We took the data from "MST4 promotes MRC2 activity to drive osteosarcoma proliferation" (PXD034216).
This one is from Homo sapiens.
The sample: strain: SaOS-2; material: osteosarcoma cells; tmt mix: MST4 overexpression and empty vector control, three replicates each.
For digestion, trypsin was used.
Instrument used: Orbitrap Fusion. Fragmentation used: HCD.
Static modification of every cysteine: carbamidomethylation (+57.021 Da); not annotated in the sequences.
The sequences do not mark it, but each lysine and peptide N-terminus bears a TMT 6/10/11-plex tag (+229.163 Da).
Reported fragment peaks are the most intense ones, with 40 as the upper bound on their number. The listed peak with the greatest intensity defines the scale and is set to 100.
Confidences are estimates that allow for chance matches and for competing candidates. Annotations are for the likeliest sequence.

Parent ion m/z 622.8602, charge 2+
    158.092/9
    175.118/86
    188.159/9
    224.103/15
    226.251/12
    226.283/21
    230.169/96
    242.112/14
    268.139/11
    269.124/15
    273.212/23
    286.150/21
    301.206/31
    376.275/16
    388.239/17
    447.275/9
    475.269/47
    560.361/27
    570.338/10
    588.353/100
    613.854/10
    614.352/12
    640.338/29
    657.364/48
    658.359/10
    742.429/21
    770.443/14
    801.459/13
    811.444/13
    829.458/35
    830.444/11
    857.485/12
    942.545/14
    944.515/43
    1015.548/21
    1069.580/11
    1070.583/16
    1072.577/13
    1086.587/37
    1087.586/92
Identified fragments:
588.353,b4
230.169,cleaved tag
175.118,y1
657.364,y6
475.269,b3
944.515,y9
829.458,b7
301.206,b1
640.338,y6-NH3
560.361,a4
273.212,a1
742.429,b6
286.150,y2-NH3
388.239,b2
224.103,int PGS-H2O
942.545,b8
770.443,y7
242.112,int PGS
801.459,a7
811.444,b7-H2O
614.352,p-NH3^2+
857.485,y8
613.854,p-H2O^2+
570.338,b4-H2O
447.275,a3
158.092,y1-NH3
Ranked matches: {"ASSLPGSLQR": 0.99}
Modified residues: only the fixed ones; Chemical formula: C50[13C]4H94N15[15N]O17; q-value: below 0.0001; Observed mass: 1243.706 Da; Order not shown by the fragments: P5-G6